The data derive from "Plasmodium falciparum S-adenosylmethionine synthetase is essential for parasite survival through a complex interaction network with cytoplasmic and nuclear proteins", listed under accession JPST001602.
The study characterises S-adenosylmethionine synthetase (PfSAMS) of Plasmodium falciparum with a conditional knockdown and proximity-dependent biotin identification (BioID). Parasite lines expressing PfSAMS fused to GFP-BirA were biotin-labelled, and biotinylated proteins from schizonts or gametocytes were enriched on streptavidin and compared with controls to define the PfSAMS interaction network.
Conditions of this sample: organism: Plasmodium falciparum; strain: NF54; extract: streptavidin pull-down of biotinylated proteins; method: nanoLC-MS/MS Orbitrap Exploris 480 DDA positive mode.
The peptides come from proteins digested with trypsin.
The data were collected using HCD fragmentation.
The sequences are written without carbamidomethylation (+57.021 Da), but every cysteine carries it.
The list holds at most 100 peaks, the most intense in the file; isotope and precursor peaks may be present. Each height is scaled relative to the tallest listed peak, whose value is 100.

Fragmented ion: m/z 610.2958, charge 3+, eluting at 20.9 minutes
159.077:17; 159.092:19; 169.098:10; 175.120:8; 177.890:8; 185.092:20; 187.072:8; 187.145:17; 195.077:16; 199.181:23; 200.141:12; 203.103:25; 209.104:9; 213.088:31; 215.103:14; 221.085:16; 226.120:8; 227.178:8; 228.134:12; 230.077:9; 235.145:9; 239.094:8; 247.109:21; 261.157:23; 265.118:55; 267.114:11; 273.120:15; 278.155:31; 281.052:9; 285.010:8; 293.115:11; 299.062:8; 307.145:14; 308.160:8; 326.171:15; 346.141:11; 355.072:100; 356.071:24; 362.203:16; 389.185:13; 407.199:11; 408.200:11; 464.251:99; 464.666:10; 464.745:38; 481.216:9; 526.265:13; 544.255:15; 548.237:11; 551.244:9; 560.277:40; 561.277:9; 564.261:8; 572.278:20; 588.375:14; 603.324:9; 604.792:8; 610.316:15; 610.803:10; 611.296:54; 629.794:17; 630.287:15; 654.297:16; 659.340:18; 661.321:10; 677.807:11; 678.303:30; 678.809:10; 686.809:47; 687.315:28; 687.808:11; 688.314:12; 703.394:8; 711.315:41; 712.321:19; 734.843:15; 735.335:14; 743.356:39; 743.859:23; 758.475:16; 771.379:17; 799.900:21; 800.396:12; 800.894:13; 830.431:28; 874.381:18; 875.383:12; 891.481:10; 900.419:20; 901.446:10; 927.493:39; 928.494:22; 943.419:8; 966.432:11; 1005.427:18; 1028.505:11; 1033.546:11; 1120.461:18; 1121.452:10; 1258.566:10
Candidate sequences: {"ETLLNDDKENLHEMK": "99%"}
Modifications: none | Precursor mass error: -0.9 ppm | Cleavages seen: 11 of 14 | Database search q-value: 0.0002 | Residues the ladder does not order: E1-T2, N10-L11, M14-K15
Fragment assignments: 203.10: a2; 213.09: b2-H2O; 278.16: y2; 326.17: b3-H2O; 389.19: y3-H2O; 407.20: y3; 544.26: y4; 572.28: y9 2+; 629.79: y10 2+; 677.81: y11-H2O 2+; 678.30: y11-NH3 2+; 678.81: y11-NH3 2+ isotope; 686.81: y11 2+; 687.32: y11 2+ isotope; 734.84: y12-NH3 2+; 743.36: y12 2+; 743.86: y12 2+ isotope; 771.38: y6; 799.90: y13 2+; 800.40: y13 2+ isotope; 800.89: y13 2+ 2nd isotope; 900.42: y7; 1028.51: y8; 1258.57: y10